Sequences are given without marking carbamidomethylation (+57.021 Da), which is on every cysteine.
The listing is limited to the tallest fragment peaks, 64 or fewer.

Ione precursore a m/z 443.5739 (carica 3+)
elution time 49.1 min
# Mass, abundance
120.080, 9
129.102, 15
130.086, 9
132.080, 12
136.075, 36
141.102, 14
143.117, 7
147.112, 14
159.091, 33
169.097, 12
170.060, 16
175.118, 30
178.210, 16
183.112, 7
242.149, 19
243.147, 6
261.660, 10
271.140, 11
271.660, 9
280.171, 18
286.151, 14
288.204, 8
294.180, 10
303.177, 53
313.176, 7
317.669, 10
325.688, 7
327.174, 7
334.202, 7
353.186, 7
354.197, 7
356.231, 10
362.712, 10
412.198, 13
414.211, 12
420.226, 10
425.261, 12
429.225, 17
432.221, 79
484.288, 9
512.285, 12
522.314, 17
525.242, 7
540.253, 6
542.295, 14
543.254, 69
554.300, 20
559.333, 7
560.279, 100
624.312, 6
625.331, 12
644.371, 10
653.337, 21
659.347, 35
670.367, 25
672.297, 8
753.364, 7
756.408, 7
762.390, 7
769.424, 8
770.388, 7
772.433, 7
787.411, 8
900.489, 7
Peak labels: 159.091 (immonium W), 175.118 (y(1)), 242.149 (int LQ), 271.660 (b(3)(2+)), 286.151 (y(2)-NH3), 303.177 (y(2)), 327.174 (b(4)-NH3(2+)), 356.231 (int K(gg)L), 412.198 (b(2)-NH3), 414.211 (y(3)-H2O), 429.225 (b(2)), 432.221 (y(3)), 484.288 (int K(gg)LQ), 543.254 (y(4)-NH3), 560.279 (y(4)), 653.337 (b(4)-NH3), 659.347 (y(5)), 670.367 (b(4)), 787.411 (y(6)), 900.489 (y(7))
Putative IDs: {"WK(gg)LQVQEQR": "near certain"}
Theoretical neutral mass: 1327.6997 Da
Mass error: +0.1 ppm
Bond coverage: 7 of 8
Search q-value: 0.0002

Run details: Species: Homo sapiens. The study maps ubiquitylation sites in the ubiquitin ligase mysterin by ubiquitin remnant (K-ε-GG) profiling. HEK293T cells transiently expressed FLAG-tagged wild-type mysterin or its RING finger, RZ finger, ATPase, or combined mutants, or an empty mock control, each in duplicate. Experimental condition: strain: HEK293T; material: cells; genotype: mysterin RZ finger mutant (H4509A) overexpression; extract: K-ε-GG ubiquitin remnant peptide enrichment. Digestion protease: trypsin. Recorded with HCD fragmentation (instrument: Orbitrap Fusion Lumos).